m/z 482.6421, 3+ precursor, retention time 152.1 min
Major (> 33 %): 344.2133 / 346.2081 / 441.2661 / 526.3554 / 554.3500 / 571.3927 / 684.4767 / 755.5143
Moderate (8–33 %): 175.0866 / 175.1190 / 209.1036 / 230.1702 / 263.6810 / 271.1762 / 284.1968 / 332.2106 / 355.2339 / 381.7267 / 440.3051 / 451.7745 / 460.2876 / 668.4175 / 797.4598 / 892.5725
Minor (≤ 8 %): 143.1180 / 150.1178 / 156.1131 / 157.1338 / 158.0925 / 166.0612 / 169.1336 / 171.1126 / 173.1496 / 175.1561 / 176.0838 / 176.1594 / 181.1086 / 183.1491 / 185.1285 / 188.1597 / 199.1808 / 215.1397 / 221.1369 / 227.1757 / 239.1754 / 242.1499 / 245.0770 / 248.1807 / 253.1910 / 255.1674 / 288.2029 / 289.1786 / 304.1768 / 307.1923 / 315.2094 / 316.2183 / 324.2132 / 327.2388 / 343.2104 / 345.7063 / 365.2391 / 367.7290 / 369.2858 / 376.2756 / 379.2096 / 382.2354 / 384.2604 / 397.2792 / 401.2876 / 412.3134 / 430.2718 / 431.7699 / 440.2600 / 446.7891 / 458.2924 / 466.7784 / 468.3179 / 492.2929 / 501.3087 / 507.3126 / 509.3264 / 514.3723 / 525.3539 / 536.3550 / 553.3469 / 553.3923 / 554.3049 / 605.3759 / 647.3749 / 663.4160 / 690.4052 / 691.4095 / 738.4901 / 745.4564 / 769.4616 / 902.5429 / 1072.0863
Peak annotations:
y(1) +R	175.12
y(2) +I	288.20
y(3) +L	401.29
y(4) +L	514.37
y(5) +G	571.39
y(6) +I	684.48
y(7) +A	755.51
y(8) +H	892.57
y(8) 2+	446.79
b(1) +(tmt)-N	344.21
b(2) +P	441.27
b(3) +I	554.35
b(4) +H	691.41
b(4) 2+	346.21
b(5) 2+ +A	381.73
b(7) 2+ +IG	466.78
y(1)-NH3	158.09
y(2)-NH3	271.18
y(3)-NH3	384.26
y(7)-NH3	738.49
a(1)	316.22
a(3)	526.36
a(4)	663.42
internal-IG-CO	143.12
internal-AI-CO	157.13
internal-IG	171.11
internal-HA-CO	181.11
internal-AI	185.13
internal-LL-CO	199.18
internal-HA	209.10
internal-LL	227.18
internal-AIG	242.15
internal-IGL	284.20
internal-AIGL	355.23
internal-HAIG	379.21
internal-IGLL	397.28
intact tag	230.17
What it could be:
1) (tmt)-NPIHAIGLLIR | confident, 99%
Formula: C64[13C]4H117N18[15N]O15 | Theoretical neutral mass: 1444.9081 Da | Precursor mass error: -2.5 ppm | Intensity explained: 72% | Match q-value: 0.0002 | Species: Homo sapiens | Measured neutral mass: 1444.904 Da

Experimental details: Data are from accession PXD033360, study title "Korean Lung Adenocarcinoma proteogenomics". The sample material stems from Homo sapiens. Sample conditions: material: lung tissue; clinical group: never-smoker lung adenocarcinoma without EGFR or ALK alteration; extract: tryptic peptides, high-pH reversed-phase fraction, global proteome; fraction: 9. Proteins were cut into peptides with trypsin. The instrument in this experiment was Q Exactive; ions were fragmented by HCD.